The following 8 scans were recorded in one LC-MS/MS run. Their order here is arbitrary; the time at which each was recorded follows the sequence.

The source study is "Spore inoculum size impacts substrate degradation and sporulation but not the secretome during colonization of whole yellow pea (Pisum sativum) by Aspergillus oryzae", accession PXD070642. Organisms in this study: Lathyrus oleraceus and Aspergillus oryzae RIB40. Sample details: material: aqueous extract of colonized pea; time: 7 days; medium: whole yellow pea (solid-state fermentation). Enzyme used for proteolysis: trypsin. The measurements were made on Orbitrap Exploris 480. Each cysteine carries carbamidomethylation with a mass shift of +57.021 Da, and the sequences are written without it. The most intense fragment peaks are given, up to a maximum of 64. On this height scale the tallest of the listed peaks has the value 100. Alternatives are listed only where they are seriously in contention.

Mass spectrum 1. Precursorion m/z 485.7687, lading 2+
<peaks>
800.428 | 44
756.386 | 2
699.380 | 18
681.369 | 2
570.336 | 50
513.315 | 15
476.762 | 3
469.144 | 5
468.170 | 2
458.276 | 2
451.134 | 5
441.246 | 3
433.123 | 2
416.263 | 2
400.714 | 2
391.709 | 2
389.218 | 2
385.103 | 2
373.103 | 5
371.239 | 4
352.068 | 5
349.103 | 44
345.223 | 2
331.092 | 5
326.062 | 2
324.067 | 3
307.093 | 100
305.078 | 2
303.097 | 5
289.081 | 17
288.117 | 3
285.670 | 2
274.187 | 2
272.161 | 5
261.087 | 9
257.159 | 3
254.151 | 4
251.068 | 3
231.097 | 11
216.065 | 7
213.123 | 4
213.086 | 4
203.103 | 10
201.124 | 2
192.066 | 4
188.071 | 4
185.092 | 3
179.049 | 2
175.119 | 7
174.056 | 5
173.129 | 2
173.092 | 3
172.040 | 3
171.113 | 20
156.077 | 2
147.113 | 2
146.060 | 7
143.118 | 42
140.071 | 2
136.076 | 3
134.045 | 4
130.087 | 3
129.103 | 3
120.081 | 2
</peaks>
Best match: AVTEGPAAVR [99%]
Peak labels: y6 = 570.336, y8 = 800.428, a2 = 143.118, b2 = 171.113, y7 = 699.380, y5 = 513.315, internal-TE = 231.097, internal-TE-28 = 203.103, y1 = 175.119, b3 = 272.161, b3-18 = 254.151, internal-TE-18 = 213.086, y9-18^2+ = 441.246, y5^2+ = 257.159, internal-TEG = 288.117, prec-18^2+ = 476.762, y7-18 = 681.369, y8-18^2+ = 391.709, y4 = 416.263, y2 = 274.187, y6^2+ = 285.670, internal-VT = 201.124, y8^2+ = 400.714, y3 = 345.223, internal-VT-28 = 173.129
Retention time: 23.5 min

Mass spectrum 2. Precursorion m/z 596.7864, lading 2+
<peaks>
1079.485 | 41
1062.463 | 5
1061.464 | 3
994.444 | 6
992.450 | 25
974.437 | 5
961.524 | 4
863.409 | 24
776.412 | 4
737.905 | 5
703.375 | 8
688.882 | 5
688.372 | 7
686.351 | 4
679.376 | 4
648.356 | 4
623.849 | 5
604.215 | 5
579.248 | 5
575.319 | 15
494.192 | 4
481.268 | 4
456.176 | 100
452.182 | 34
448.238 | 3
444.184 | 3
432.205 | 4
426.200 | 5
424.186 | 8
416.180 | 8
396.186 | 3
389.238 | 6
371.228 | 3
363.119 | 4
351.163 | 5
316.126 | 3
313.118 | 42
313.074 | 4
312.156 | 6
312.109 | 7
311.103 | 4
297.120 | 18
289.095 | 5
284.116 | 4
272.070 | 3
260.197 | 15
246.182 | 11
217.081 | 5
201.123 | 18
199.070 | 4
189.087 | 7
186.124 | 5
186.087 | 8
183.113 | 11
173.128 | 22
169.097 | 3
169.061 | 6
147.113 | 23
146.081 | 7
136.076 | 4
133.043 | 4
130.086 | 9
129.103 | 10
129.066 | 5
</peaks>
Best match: LSECQWELK [99%]
Peak labels: y8 = 1079.485, y7 = 992.450, y6 = 863.409, y1 = 147.113, a2 = 173.128, b2 = 201.123, y4 = 575.319, y2 = 260.197, b2-18 = 183.113, y1-18 = 129.103, y1-17 = 130.086, y5 = 703.375, y3 = 389.238, b3-18 = 312.156, y8-17 = 1062.463, y7-18 = 974.437, internal-ECQW = 604.215, y5-17 = 686.351, y6^2+ = 432.205, imm(C(cam)) = 133.043, y3-18 = 371.228, y8-18 = 1061.464
Retention time: 46.6 min

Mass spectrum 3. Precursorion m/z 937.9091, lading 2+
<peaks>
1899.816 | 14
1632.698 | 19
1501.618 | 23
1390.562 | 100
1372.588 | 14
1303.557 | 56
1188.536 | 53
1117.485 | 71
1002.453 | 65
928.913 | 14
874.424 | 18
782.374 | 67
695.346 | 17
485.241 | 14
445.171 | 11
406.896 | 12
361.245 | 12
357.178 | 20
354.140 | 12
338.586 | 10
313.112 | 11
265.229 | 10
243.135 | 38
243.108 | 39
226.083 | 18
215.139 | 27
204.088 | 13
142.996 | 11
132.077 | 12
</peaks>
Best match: IENQSDADGYSSCSTLK [99%]
Peak labels: y13 = 1390.562, y10 = 1117.485, y7 = 782.374, y9 = 1002.453, y12 = 1303.557, y11 = 1188.536, internal-NQ = 243.108, b2 = 243.135, a2 = 215.139, y14-17 = 1501.618, b3 = 357.178, y15 = 1632.698, y6 = 695.346, prec-18^2+ = 928.913, y13-18 = 1372.588, b4 = 485.241, y3 = 361.245, internal-NQSD = 445.171
Retention time: 29.4 min

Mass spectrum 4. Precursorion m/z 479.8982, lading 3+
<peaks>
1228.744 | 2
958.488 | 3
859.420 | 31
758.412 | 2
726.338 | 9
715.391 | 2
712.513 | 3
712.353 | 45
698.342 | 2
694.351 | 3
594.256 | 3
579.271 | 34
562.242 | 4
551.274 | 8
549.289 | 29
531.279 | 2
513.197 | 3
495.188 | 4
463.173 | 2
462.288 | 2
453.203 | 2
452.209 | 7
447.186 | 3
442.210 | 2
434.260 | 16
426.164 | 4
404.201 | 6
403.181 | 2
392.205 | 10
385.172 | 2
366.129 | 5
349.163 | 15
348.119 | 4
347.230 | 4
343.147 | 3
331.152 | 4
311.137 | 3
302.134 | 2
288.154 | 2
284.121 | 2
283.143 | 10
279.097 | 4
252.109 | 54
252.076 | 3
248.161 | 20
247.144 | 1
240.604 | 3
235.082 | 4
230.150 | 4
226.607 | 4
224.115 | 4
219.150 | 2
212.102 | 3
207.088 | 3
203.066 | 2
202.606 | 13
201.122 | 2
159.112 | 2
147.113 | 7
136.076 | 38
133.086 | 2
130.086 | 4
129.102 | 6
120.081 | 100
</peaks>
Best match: HNPMVFYDSVTK [99%]
Peak labels: imm(F) = 120.081, b2 = 252.109, y6 = 712.353, imm(Y) = 136.076, b5 = 579.271, y7 = 859.420, y5 = 549.289, y2 = 248.161, y4 = 434.260, b3 = 349.163, internal-FY-28 = 283.143, b6 = 726.338, a5 = 551.274, y1 = 147.113, y1-18 = 129.102, internal-YDS = 366.129, internal-YDS-18 = 348.119, b2-17 = 235.082, y1-17 = 130.086, y3 = 347.230, b3-18 = 331.152, internal-FYD = 426.164, y2-18 = 230.150, internal-YD = 279.097, b5-17 = 562.242, a2 = 224.115, internal-FY = 311.137, internal-FYDS = 513.197, y8 = 958.488, internal-NP = 212.102, b4^2+ = 240.604, y5-18 = 531.279, internal-DS = 203.066, internal-VF-28 = 219.150, b4-17 = 463.173, internal-NPMV = 442.210, internal-VT = 201.122, internal-DSVT = 403.181, a6 = 698.342, internal-DSV = 302.134, internal-SVT = 288.154, internal-VF = 247.144
Retention time: 46.1 min

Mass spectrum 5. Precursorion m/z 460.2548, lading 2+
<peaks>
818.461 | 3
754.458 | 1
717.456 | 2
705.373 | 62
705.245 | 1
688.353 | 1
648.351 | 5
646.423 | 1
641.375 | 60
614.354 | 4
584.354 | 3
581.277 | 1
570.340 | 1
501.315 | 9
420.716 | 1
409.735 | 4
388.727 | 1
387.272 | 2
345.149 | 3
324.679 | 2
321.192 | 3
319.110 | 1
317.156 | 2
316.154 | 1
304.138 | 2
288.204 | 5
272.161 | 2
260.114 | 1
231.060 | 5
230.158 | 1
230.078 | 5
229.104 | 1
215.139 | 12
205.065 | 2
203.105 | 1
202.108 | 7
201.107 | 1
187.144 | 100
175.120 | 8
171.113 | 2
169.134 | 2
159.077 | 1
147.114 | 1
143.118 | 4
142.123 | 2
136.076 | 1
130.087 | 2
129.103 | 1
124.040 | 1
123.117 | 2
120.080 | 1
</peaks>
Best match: TLGM[Oxidation]NVIR [99%]
Peak labels: a2 = 187.144, y6 = 705.373, y6-64 = 641.375, b2 = 215.139, y4 = 501.315, y1 = 175.120, y5 = 648.351, y2 = 288.204, internal-LG-28 = 143.118, y7^2+ = 409.735, y7 = 818.461, y5-64 = 584.354, internal-GM[Oxidation] = 205.065, y3 = 387.272, y5^2+ = 324.679, b3 = 272.161, internal-LG = 171.113, internal-GM[Oxidation]N = 319.110, y7-64 = 754.458, y6-17 = 688.353
Retention time: 32.5 min

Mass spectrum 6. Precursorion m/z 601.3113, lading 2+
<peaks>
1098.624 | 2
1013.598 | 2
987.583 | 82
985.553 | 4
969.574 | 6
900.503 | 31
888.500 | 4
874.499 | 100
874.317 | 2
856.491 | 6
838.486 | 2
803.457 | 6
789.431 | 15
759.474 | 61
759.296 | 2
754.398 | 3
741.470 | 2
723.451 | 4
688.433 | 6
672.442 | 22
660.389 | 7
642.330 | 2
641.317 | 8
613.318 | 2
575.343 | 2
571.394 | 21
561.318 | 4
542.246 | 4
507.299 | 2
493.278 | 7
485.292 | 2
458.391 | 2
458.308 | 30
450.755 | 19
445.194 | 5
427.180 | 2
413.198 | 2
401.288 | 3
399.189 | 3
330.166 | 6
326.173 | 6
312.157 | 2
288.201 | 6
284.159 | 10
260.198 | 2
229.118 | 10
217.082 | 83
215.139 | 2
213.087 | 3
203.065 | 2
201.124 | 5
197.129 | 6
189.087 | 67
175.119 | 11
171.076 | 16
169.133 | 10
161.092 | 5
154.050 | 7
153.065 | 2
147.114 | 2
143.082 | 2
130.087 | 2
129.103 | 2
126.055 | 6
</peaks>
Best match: TDPVEVMAALR [90%]
Peak labels: b2 = 217.082, a2 = 189.087, y7 = 789.431, y1 = 175.119, b6 = 641.317, y6 = 660.389, y9^2+ = 493.278, internal-PVE = 326.173, y2 = 288.201, y5 = 561.318, y8 = 888.500, b5 = 542.246, y9 = 985.553, internal-DPV = 312.157, a6 = 613.318
Retention time: 65.4 min

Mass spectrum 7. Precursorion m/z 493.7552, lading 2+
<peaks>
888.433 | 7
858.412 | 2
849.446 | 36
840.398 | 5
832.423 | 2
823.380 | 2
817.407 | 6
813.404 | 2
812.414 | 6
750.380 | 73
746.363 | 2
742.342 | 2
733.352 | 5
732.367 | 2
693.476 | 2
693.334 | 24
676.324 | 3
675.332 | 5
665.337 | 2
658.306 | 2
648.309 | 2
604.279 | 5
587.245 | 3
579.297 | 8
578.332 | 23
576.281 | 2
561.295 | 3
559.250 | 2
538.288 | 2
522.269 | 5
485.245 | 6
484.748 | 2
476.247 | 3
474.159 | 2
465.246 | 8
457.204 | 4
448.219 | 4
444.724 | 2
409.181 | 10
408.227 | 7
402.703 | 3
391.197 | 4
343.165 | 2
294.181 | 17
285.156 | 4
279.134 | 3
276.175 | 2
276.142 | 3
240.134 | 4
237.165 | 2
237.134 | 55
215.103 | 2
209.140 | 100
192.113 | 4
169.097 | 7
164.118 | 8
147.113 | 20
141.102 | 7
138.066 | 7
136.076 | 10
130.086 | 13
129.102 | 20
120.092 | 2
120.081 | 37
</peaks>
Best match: HVGDLGNFK [99%]
Peak labels: a2 = 209.140, y7 = 750.380, b2 = 237.134, imm(F) = 120.081, y8 = 849.446, b7 = 693.334, y5 = 578.332, y1-18 = 129.102, y1 = 147.113, y2 = 294.181, y1-17 = 130.086, b4 = 409.181, b6 = 579.297, y4 = 465.246, y3 = 408.227, prec-17^2+ = 485.245, y7-17 = 733.352, b7-18 = 675.332, b5 = 522.269, b8 = 840.398, y4-17 = 448.219, internal-LGN = 285.156, y3-17 = 391.197, y6-17 = 676.324, y5-17 = 561.295, b3-18 = 276.142, a7 = 665.337, y7-18 = 732.367, prec-18^2+ = 484.748, y8-17 = 832.423, b8-17 = 823.380
Retention time: 31.0 min

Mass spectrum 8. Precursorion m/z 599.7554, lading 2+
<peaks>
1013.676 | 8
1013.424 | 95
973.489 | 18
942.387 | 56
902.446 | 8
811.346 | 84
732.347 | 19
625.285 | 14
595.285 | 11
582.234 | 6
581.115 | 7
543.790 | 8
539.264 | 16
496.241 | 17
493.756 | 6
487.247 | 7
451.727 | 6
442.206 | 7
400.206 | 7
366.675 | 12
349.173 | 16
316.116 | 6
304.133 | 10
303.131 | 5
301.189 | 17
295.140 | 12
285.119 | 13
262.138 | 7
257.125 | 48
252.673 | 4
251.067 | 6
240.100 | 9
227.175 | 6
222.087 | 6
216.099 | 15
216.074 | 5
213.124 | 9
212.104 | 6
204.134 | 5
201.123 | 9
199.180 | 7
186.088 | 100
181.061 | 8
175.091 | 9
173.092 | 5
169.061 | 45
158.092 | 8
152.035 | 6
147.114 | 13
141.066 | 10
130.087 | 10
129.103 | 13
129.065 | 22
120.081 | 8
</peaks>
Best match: GQAMGEEFSDK [99%]
Peak labels: b2 = 186.088, y9 = 1013.424, y7 = 811.346, y8 = 942.387, b3 = 257.125, b2-17 = 169.061, y4 = 496.241, y3 = 349.173, y5 = 625.285, y1 = 147.114, y1-18 = 129.103, y1-17 = 130.087, b3-17 = 240.100, a2 = 158.092, imm(F) = 120.081, y2 = 262.138, internal-GEE = 316.116
Retention time: 29.9 min